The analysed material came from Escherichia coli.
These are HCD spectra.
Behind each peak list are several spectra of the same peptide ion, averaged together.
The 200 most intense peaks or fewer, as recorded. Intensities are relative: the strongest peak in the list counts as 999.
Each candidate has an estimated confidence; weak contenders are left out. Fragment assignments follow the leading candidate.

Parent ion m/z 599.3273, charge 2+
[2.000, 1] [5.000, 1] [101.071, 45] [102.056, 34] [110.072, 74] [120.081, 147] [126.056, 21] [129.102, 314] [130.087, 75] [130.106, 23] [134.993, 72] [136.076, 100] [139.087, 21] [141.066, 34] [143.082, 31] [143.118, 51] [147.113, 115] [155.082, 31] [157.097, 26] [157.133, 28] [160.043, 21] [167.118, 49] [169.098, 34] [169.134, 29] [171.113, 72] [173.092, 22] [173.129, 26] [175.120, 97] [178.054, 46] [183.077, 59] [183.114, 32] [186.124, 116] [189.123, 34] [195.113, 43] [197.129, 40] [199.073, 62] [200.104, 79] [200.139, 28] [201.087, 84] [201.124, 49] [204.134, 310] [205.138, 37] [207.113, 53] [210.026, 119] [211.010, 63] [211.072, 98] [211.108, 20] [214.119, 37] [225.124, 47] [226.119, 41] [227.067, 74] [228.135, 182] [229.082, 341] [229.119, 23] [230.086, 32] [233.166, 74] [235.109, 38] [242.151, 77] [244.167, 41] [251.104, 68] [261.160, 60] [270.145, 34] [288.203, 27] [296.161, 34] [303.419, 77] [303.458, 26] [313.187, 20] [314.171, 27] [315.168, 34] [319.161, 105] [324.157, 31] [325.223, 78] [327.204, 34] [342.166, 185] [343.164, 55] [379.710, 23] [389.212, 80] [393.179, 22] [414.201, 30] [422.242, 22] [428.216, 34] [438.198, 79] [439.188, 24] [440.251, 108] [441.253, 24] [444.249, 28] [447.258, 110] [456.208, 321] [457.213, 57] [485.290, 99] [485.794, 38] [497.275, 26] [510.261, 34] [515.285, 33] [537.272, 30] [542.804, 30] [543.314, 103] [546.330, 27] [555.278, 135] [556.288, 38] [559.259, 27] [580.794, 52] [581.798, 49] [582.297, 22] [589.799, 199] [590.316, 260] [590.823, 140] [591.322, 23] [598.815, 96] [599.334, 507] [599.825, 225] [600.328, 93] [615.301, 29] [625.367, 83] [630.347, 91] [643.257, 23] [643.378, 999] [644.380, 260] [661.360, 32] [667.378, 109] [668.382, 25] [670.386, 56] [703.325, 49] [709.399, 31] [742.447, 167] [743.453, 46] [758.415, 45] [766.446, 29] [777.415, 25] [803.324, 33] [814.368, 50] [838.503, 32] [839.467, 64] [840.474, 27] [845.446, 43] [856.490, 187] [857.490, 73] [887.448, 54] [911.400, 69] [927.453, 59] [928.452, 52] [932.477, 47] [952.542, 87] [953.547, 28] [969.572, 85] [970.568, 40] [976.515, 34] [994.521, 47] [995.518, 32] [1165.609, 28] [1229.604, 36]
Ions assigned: y1-H2O (129.102), y1-NH3 (130.087), y1-H2O isotope (130.106), y1 (147.113), int. VP-CO (169.134), y2-H2O (186.124), int. VP (197.129), int. LN-CO (200.139), a2 (201.087), int. DL-CO (201.124), y2 (204.134), y2 isotope (205.138), b2-H2O (211.072), int. NV (214.119), int. LN (228.135), b2 (229.082), int. DL (229.119), b2 isotope (230.086), y6-H2O 2+ (313.187), a3 (314.171), y3 (319.161), b3-H2O (324.157), int. PVK (325.223), int. LNV (327.204), b3 (342.166), int. DLN (343.164), a4 (428.216), b4-H2O (438.198), b8 2+ (440.251), y4 (447.258), b4 (456.208), b4 isotope (457.213), y9 2+ (485.290), y9 2+ isotope (485.794), int. PVKDG (497.275), b5-H2O (537.272), y10 2+ (542.804), y5 (546.330), b5 (555.278), b5 isotope (556.288), precursor 2+ (599.334), precursor 2+ isotope (599.825), precursor 2+ 2nd isotope (600.328), y6-H2O (625.367), y6 (643.378), y6 isotope (644.380), y7 (742.447), y7 isotope (743.453), y8-NH3 (839.467), y8-NH3 isotope (840.474), y8 (856.490), y8 isotope (857.490), y9-NH3 (952.542), y9-NH3 isotope (953.547), y9 (969.572), y9 isotope (970.568), b9-H2O (976.515), b9 (994.521), b9 isotope (995.518)
Ranking:
1. [Acetyl]-ADLNVPVKDGK, 99%
Explained intensity: 59%; Protein: Phosphoglycerate kinase (pgk, P0A799); Species: Escherichia coli; Order taken from the database: none